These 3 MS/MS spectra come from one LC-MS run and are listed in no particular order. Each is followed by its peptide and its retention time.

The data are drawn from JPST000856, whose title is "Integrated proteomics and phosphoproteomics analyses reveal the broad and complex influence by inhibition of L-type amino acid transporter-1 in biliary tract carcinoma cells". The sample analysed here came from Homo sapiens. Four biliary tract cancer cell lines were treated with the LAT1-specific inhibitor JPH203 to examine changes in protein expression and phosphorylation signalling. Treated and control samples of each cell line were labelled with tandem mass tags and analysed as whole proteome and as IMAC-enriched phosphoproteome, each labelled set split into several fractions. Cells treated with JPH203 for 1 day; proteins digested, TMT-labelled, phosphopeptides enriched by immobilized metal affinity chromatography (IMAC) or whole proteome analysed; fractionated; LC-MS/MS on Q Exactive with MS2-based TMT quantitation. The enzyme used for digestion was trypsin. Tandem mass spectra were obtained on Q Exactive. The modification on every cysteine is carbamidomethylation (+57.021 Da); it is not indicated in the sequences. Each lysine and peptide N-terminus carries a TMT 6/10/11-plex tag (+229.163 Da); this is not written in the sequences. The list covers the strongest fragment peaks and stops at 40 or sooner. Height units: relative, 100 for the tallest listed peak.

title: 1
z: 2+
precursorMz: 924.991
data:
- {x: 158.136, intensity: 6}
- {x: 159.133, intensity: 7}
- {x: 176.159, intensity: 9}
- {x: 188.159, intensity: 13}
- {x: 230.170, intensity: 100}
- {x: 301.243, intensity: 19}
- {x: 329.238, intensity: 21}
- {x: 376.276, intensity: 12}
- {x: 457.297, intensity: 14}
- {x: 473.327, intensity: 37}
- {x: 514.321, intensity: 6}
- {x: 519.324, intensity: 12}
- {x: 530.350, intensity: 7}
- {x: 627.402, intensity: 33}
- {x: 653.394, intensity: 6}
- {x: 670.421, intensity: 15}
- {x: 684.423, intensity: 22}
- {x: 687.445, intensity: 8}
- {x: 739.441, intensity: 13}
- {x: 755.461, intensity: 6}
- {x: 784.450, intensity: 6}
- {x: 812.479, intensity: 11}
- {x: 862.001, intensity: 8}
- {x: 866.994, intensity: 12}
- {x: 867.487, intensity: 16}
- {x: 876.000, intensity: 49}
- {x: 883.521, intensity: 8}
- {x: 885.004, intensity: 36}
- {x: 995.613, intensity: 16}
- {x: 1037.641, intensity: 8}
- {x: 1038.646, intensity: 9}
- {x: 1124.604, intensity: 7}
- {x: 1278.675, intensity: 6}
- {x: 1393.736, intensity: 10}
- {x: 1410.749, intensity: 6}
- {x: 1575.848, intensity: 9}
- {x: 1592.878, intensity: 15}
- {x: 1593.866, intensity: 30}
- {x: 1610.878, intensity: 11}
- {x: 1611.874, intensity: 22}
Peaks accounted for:
- 230.17: whole tag
- 876.00: prec-H3PO4++
- 473.33: y2+
- 627.40: y4+
- 684.42: y5+
- 329.24: b1+
- 301.24: a1+
- 670.42: b4+
- 457.30: b2+
- 739.44: b5-H3PO4+
- 376.28: y1+
- 812.48: y7+
- 883.52: y8+
- 1124.60: b10-H3PO4+
- 530.35: y3+
- 755.46: y6+
- 653.39: b4-NH3+
- 514.32: b3+
- 1278.68: b12-H3PO4+
Leading candidate: VQGRS(+79.97)EAGAGPGPK
Confidence: 0.99
Retention time: 40.1 min

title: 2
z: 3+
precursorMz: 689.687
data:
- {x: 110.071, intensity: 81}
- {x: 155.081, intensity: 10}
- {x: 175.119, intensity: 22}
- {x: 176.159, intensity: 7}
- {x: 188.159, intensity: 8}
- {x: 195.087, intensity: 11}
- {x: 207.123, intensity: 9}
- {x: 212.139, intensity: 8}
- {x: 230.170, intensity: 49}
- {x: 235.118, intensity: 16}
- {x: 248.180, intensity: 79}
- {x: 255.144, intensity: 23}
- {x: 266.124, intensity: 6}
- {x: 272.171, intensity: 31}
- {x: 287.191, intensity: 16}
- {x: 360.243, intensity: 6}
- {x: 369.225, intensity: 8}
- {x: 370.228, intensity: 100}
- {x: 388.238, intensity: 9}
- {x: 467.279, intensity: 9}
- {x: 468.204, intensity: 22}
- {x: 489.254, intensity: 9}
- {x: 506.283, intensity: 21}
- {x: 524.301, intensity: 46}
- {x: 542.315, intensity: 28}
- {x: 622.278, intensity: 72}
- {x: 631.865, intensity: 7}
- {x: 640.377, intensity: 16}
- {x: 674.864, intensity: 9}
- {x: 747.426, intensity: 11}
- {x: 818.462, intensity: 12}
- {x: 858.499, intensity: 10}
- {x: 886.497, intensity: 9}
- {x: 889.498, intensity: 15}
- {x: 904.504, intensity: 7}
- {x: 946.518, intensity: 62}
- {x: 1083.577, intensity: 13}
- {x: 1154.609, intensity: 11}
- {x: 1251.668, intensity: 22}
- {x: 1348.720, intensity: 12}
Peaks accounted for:
- 370.23: b2-H3PO4+
- 110.07: immonium H
- 622.28: b4+
- 946.52: y9+
- 230.17: whole tag
- 524.30: b4-H3PO4+
- 272.17: y2+
- 255.14: y2-NH3+
- 1251.67: y12+
- 175.12: y1+
- 468.20: b2+
- 506.28: y4+
- 235.12: int PH
- 287.19: b1+
- 889.50: y8+
- 1083.58: y10+
- 1348.72: y13+
- 818.46: y7+
- 195.09: int HG
- 1154.61: y11+
- 747.43: y6+
- 155.08: int PG
- 207.12: int PH-CO
- 886.50: b8-H3PO4+
- 674.86: y13++
- 489.25: y4-NH3+
- 467.28: b3-H3PO4+
- 266.12: int AHG
Leading candidate: GT(+79.97)PGPPPAHGAALQPHPR
Confidence: 0.99
Retention time: 39.2 min

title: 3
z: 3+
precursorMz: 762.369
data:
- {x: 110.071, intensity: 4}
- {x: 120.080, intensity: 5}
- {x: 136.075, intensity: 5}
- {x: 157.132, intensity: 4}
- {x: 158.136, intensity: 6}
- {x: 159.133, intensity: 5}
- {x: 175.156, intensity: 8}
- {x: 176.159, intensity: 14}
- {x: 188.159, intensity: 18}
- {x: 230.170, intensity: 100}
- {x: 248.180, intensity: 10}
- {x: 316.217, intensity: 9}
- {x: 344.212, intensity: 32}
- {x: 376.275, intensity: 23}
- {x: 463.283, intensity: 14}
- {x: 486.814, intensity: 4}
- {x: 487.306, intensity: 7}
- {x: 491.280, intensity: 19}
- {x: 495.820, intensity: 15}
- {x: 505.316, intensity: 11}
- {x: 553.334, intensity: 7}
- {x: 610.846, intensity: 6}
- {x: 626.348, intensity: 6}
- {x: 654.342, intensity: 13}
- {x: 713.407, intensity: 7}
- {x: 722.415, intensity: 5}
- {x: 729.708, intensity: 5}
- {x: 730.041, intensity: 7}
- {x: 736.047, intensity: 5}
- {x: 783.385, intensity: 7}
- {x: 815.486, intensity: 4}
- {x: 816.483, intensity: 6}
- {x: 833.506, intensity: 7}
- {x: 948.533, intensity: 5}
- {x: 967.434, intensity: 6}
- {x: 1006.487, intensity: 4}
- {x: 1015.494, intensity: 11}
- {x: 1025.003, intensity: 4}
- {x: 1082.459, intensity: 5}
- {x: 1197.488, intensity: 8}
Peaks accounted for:
- 230.17: whole tag
- 344.21: b1+
- 376.28: y1+
- 491.28: b2+
- 495.82: y4++
- 463.28: a2+
- 654.34: b3+
- 505.32: y2+
- 316.22: a1+
- 1197.49: b8-H3PO4+
- 730.04: prec-H3PO4+++ 13C
- 553.33: y5++
- 783.39: b4+
- 487.31: y2-H2O+
- 626.35: a3+
- 967.43: b6-H3PO4+
- 610.85: y6++
- 136.08: immonium Y
- 120.08: immonium F
- 729.71: prec-H3PO4+++
- 1082.46: b7-H3PO4+
- 486.81: y4-H2O++
Leading candidate: NFYES(+79.97)DDDQKEK
Confidence: 0.99
Retention time: 54.7 min